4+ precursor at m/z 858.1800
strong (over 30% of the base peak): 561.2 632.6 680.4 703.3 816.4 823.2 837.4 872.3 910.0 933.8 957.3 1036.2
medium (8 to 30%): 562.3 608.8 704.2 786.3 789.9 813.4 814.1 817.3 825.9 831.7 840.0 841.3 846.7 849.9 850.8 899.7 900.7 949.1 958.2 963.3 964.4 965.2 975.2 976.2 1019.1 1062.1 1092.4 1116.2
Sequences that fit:
#1 [+229.1629]-ATTEMVLSHC[+57.0215]PEDVELC[+57.0215]HQFIAAGQK[+229.1629] (99%)
Modified residues: a TMT 6/10/11-plex tag on the N-terminus, carbamidomethylation on C10, carbamidomethylation on C17 and a TMT 6/10/11-plex tag on K26 | Elemental formula: C142[13C]8H239N37[15N]2O46S3 | Monoisotopic mass: 3428.6933 Da | Precursor mass error: -0.7 ppm | Intensity explained: 63% | Backbone bonds with an ion: 8 of 25 | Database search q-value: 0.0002 | Protein: Asparaginyl-tRNA synthetase (Nars2, Q8BGV0) | Location: 282-307 | Species: Mus musculus | Neutral mass: 3428.691 Da | Order taken from the database: A1-L7, S8-H9, P11-V14, E15-Q19, G24-K26
Peak annotations: y3 = 561.2, y3 13C = 562.3, b10++ = 680.4, y5 = 703.3, y5 13C = 704.2, y6 = 816.4, y6 13C = 817.3, b19+++ = 823.2, b20+++ = 872.3, b14++ = 900.7, b21+++ = 910.0, b23+++ or b7-H2O = 957.3, y7 = 963.3, b7 = 975.2, y16++ = 1036.2, b17-H2O++ = 1092.4, y17++ = 1116.2

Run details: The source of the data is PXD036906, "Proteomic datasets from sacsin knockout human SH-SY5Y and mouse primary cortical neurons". The biological source of the sample is Mus musculus. Protease for the digest: trypsin. Fragmentation type: CID. Fragment masses are of low resolution, good to about 0.5 m/z.